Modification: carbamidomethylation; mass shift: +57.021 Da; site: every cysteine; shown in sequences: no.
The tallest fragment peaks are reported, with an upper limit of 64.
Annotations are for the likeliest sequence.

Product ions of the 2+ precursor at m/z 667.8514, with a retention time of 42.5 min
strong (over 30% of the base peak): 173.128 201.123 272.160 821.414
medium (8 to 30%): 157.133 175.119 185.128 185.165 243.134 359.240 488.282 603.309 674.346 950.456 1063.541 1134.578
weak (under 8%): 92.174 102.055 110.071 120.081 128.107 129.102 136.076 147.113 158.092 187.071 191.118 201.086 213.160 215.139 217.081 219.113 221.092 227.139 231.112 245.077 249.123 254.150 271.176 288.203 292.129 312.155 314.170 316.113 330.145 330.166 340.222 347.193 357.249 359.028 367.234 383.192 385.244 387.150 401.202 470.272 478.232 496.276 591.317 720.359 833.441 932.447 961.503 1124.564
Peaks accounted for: y1+ = 175.12, y2+ = 288.20, y3+ = 359.24, y4+ = 488.28, y5+ = 603.31, y6+ = 674.35, y7+ = 821.41, y8+ = 950.46, y9+ = 1063.54, y10+ = 1134.58, b2+ = 201.12, b3+ = 272.16, b4+ = 385.24, y1-NH3+ = 158.09, y2-NH3+ = 271.18, y4-H2O+ = 470.27, y8-H2O+ = 932.45, b3-H2O+ = 254.15, b4-H2O+ = 367.23, b5-H2O+ = 496.28, a2+ = 173.13, a4+ = 357.25, int. IA-CO = 157.13, int. IA = 185.13, int. AD = 187.07, int. FA-CO = 191.12, int. EA = 201.09, int. LE-CO = 215.14, int. DE-CO = 217.08, int. FA = 219.11, int. LE = 243.13, int. DE = 245.08, int. ALE = 314.17, int. ADE = 316.11, int. ADEA = 387.15, immonium E = 102.06, immonium F = 120.08
Peptide call: SIALEFADEAIR [99%]
Modified residues: none | Molecular formula: C59H95N15O20 | Calculated mass: 1333.6878 Da | Backbone bonds with an ion: 10 of 11 | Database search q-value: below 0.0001 | Source protein: Protein TldD (tldD, B6EM94)

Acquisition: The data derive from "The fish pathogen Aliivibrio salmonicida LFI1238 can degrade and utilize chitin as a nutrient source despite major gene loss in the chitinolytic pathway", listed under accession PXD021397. organism=Aliivibrio salmonicida LFI1238. Conditions of this sample: strain: LFI1238; medium: minimal medium with 1% beta-chitin as sole carbon source; time: mid-exponential phase. The proteins were cleaved with trypsin. Acquired on Q Exactive with HCD.